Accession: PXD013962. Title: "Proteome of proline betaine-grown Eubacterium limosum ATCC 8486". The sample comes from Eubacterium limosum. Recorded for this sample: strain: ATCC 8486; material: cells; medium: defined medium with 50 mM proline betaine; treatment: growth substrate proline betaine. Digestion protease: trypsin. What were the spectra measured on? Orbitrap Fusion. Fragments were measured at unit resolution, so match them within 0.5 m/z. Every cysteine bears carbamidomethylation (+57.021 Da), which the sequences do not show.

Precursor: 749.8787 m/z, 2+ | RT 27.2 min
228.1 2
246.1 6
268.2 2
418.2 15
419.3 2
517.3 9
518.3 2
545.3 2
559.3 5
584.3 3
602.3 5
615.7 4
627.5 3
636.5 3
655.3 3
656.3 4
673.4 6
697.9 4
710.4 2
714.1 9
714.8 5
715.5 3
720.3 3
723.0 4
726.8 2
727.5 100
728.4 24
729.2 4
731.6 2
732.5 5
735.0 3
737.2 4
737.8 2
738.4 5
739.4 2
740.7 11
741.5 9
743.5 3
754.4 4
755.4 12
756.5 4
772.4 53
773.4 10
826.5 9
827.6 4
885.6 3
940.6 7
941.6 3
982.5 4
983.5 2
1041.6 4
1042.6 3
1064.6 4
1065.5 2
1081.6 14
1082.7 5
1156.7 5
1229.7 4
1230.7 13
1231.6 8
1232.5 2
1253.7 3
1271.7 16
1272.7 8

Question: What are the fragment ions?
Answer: [(246.1, "y2"), (418.2, "y4"), (517.3, "y5"), (727.5, "y7"), (826.5, "y8"), (940.6, "y9"), (1041.6, "y10"), (1156.7, "y11"), (1271.7, "y12"), (636.5, "y12++"), (559.3, "b5"), (673.4, "b6"), (772.4, "b7"), (982.5, "b9"), (1081.6, "b10"), (710.4, "y7-NH3"), (655.3, "b6-H2O"), (656.3, "b6-NH3"), (754.4, "b7-H2O"), (755.4, "b7-NH3"), (1064.6, "b10-NH3"), (740.7, "parent-H2O++"), (419.3, "y4 isotope"), (518.3, "y5 isotope"), (728.4, "y7 isotope"), (756.5, "b7-NH3 isotope"), (773.4, "b7 isotope"), (827.6, "y8 isotope"), (941.6, "y9 isotope"), (983.5, "b9 isotope"), (1042.6, "y10 isotope"), (1065.5, "b10-NH3 isotope"), (1082.7, "b10 isotope"), (1272.7, "y12 isotope")]

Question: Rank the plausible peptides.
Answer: NIDDTNVPIVGDAR - 0.99